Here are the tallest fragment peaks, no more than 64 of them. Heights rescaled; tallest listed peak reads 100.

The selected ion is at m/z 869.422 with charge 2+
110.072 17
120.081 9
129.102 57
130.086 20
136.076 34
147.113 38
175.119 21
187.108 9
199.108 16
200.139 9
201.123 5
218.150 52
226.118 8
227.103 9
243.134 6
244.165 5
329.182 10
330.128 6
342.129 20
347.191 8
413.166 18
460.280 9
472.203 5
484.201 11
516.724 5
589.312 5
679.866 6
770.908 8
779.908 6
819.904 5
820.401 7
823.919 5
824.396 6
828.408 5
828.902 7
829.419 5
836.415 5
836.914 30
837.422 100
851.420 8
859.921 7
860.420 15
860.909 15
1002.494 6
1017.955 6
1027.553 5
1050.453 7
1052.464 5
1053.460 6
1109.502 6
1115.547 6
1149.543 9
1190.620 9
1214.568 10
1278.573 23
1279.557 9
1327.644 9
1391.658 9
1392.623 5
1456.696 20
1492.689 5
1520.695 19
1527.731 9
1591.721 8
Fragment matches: -
First choice: no reliable match
Neutral mass: 1736.829 Da

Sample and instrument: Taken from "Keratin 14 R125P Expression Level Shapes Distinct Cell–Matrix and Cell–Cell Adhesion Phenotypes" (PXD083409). Origin (species): Homo sapiens. The study asks how the expression level of the dominant keratin 14 R125P mutation, which causes epidermolysis bullosa simplex, reshapes the adhesome and matrisome. Integrin adhesion complexes were isolated from isogenic human keratinocyte lines expressing defined ratios of wild-type and mutant K14 and quantified by label-free spectral-count proteomics. Sample conditions: material: integrin adhesion complexes from keratinocytes; time: 72 h culture; extract: DTBP-crosslinked integrin adhesion complex isolation, in-gel trypsin digestion. The digestion used trypsin. MS instrument: Q Exactive HF.